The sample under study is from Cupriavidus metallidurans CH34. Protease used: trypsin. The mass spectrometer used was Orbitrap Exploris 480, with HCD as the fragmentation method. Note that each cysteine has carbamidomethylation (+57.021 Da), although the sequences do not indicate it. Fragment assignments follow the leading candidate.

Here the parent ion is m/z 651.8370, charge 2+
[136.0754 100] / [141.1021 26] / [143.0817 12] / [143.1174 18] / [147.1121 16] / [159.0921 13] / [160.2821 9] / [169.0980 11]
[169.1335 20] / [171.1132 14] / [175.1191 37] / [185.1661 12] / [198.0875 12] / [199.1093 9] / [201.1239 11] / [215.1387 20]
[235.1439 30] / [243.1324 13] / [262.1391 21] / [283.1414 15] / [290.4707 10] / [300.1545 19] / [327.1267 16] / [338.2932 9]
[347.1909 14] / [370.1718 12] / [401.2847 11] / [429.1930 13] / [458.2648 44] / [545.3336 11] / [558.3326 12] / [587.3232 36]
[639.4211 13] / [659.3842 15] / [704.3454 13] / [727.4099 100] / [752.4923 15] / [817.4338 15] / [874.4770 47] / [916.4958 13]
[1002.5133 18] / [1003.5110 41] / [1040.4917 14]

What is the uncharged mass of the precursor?
1301.659 Da, the result of (m/z minus 1.00728) times 2.

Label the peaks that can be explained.
175.12  y1 +R
401.28  y3 +LL
727.41  y6 +PND
874.48  y7 +F
1003.51  y8 +E
300.15  b3 +ADI
429.19  b4 +E
327.13  internal PND

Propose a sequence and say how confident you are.
ADIEFPNDLLR
Conf.: 0.99

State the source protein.
ATPase, AAA family (Rmet_0986, Q1LPQ4), residues 132 to 142.